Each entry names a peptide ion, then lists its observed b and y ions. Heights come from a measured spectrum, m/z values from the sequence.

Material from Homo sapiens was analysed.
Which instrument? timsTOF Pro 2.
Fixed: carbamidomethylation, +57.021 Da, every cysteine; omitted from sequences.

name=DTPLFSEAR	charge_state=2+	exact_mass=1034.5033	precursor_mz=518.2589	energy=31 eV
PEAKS
246.1561 <31> y(2)
375.1987 <48> y(3)
462.2307 <26> y(4)
574.2872 <12> b(5)
609.2991 <100> y(5)
661.3192 <16> b(6)
722.3832 <56> y(6)
790.3618 <13> b(7)
819.4359 <93> y(7)

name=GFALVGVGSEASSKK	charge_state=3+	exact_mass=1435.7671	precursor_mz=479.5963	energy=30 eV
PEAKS
276.1343 <44> b(3)
362.2398 <35> y(3)
397.2061 <79> y(8)++
449.2718 <49> y(4)
475.2511 <55> y(10)++
520.3090 <35> y(5)
524.7853 <100> y(11)++
649.3515 <19> y(6)
690.3801 <45> y(14)++
736.3835 <25> y(7)
788.4301 <31> b(9)
793.4050 <25> y(8)
892.4734 <19> y(9)
949.4949 <52> y(10)

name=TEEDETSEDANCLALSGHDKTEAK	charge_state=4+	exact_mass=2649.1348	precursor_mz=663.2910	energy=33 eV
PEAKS
218.1499 <8> y(2)
231.0975 <43> b(2)
347.1925 <38> y(3)
448.2402 <55> y(4)
475.1671 <24> b(4)
486.7409 <34> y(9)++
543.2829 <73> y(10)++
576.3351 <31> y(5)
578.8015 <67> y(11)++
604.2097 <47> b(5)
635.3435 <37> y(12)++
705.2574 <37> b(6)
715.3588 <65> y(13)++
772.3803 <47> y(14)++
792.2894 <24> b(7)
807.8989 <55> y(15)++
865.4124 <100> y(16)++
885.4424 <35> y(8)
929.9336 <37> y(17)++
972.4745 <32> y(9)
973.4496 <36> y(18)++
1036.3589 <26> b(9)
1085.5586 <24> y(10)
1156.5957 <50> y(11)

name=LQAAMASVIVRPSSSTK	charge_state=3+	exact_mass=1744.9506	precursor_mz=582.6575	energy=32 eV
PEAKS
606.3093 <97> y(6)
616.3539 <86> y(12)++
681.8741 <82> y(13)++
717.3927 <99> y(14)++
752.9113 <100> y(15)++
772.4022 <60> b(8)